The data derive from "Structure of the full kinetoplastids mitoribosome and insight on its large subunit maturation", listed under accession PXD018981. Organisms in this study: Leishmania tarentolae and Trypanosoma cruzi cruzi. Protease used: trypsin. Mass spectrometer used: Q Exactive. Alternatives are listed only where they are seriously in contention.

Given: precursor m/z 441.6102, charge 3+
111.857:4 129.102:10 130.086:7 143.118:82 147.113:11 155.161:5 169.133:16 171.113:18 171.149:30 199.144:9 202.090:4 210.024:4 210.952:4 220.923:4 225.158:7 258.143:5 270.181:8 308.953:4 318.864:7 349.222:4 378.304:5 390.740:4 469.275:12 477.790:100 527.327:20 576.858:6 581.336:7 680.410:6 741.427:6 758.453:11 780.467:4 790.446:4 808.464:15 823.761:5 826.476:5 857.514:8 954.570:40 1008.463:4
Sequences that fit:
1. GLVVPVLRDVQK 0.99
PTMs: none; Elemental formula: C60H107N17O16; Theoretical neutral mass: 1321.8082 Da; Precursor mass error: +0.5 ppm; Explained intensity: 79%; Cleavages seen: 6 of 11
Identified fragments:
111.857 4 n/a
129.102 10 y1-H2O
130.086 7 y1-NH3
143.118 82 a2
147.113 11 y1
155.161 5 n/a
169.133 16 n/a
171.113 18 b2
171.149 30 internal VV-CO
199.144 9 internal VV
202.090 4 n/a
210.024 4 n/a
210.952 4 n/a
220.923 4 n/a
225.158 7 n/a
258.143 5 y2-NH3
270.181 8 b3
308.953 4 n/a
318.864 7 n/a
349.222 4 n/a
378.304 5 n/a
390.740 4 n/a
469.275 12 y8-NH3^2+
477.790 100 y8^2+
527.327 20 y9^2+
576.858 6 y10^2+
581.336 7 internal PVLRD
680.410 6 internal PVLRDV
741.427 6 y6-NH3
758.453 11 y6
780.467 4 n/a
790.446 4 n/a
808.464 15 n/a
823.761 5 n/a
826.476 5 n/a
857.514 8 y7
954.570 40 y8
1008.463 4 n/a